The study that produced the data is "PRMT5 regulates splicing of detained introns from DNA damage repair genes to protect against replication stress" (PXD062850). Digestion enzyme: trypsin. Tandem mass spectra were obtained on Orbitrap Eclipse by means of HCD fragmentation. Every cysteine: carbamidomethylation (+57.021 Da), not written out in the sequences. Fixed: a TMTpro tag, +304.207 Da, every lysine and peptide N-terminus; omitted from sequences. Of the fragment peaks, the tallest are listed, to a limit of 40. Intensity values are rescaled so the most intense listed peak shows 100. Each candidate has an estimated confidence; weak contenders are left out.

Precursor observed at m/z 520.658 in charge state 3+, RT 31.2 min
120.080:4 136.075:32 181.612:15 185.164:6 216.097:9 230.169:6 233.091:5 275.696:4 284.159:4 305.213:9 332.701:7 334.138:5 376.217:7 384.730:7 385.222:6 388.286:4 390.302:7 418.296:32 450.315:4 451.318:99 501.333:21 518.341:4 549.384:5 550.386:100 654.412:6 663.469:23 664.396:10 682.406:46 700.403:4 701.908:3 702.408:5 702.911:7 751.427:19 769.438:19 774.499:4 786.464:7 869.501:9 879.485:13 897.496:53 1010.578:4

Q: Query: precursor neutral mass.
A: 1558.952 Da, obtained as 3 × (m/z − 1.00728).

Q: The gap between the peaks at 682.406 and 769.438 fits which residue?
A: Gap of 87.032 observed, consistent with residue mass 87.032 for serine (S).

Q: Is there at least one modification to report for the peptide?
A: Negative.

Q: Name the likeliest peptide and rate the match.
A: {"ITYSQIVK": "firm"}

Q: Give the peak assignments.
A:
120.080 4 unknown
136.075 32 Y immonium
181.612 15 unknown
185.164 6 unknown
216.097 9 int SQ
230.169 6 unknown
233.091 5 unknown
275.696 4 y2 2+
284.159 4 unknown
305.213 9 tag ion
332.701 7 unknown
334.138 5 unknown
376.217 7 unknown
384.730 7 unknown
385.222 6 unknown
388.286 4 unknown
390.302 7 a1
418.296 32 b1
450.315 4 unknown
451.318 99 y1
501.333 21 b2-H2O
518.341 4 unknown
549.384 5 unknown
550.386 100 y2
654.412 6 a3
663.469 23 y3
664.396 10 b3-H2O
682.406 46 b3
700.403 4 unknown
701.908 3 unknown
702.408 5 unknown
702.911 7 unknown
751.427 19 b4-H2O
769.438 19 b4
774.499 4 y4-NH3
786.464 7 unknown
869.501 9 a5
879.485 13 b5-H2O
897.496 53 b5
1010.578 4 b6